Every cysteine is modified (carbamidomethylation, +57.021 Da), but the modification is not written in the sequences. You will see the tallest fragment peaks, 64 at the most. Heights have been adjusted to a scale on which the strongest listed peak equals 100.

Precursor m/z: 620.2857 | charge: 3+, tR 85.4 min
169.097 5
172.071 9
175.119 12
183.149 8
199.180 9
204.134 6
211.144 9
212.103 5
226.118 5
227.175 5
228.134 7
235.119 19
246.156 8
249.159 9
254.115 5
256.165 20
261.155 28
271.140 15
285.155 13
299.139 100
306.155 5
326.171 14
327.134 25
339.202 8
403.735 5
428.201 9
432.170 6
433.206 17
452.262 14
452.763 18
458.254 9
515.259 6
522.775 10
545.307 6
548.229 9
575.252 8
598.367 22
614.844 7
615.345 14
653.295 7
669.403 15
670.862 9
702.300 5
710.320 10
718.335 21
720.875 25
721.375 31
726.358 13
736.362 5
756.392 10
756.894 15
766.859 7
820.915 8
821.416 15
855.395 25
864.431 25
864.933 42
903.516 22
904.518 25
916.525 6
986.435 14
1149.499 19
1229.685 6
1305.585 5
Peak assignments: 204.134 [y2]; 261.155 [y3]; 433.206 [y5]; 548.229 [y6]; 718.335 [y8]; 855.395 [y9]; 428.201 [y9²⁺]; 986.435 [y10]; 1149.499 [y11]; 575.252 [y11²⁺]; 1305.585 [y13]; 653.295 [y13²⁺]; 710.320 [y14²⁺]; 766.859 [y15²⁺]; 327.134 [b2]; 299.139 [a2]; 271.140 [internal-NGV]; 285.155 [internal-LNG]; 432.170 [internal-YMH]
Top hit: YYLNGVYMHVADGDGGK
Certainty: 99%
Calculated monoisotopic mass: 1857.8356 Da | Precursor mass error: -0.2 ppm | Share of listed intensity explained: 39% | Bond coverage: 11 of 16 | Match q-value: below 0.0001

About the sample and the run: Species in the dataset: Alteromonas macleodii and Ruegeria pomeroyi DSS-3. The sample: strain: DSS-3; material: cells; medium: acetate. Protein cleavage by trypsin. Mass spectrometer used: Orbitrap Fusion.